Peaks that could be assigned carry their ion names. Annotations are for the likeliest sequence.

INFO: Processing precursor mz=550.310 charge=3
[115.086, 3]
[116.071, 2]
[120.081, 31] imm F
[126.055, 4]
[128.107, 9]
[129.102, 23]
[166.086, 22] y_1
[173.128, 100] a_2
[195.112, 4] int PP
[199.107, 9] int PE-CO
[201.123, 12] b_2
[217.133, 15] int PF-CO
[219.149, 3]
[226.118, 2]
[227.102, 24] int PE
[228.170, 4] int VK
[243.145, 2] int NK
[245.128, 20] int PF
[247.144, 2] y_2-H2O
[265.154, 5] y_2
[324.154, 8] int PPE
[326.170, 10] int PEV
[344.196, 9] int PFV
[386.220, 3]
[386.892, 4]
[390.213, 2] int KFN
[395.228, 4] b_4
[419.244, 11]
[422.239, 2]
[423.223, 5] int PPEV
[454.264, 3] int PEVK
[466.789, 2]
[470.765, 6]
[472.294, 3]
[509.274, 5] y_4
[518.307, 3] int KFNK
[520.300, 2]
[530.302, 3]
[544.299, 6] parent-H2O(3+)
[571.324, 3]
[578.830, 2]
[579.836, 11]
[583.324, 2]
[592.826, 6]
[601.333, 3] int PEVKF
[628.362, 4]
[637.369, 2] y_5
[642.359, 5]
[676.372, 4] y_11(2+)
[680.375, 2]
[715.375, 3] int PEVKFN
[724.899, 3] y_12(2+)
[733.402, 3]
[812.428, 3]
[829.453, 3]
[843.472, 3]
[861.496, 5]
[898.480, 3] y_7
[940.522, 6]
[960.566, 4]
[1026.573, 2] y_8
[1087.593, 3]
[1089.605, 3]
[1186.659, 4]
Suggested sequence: SIPPEVKFNKPFVF (99%)
Intensity explained: 68%
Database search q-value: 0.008
Protein: Alpha-1-antitrypsin (SERPINA1, P01009)
Protein positions: 383-396
Species: Homo sapiens

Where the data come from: Sample from Homo sapiens. Sample conditions: material: urine; method: CE-MS/MS, Orbitrap Velos, positive mode, HCD. The spectra come from peptides that were not subjected to protease digestion.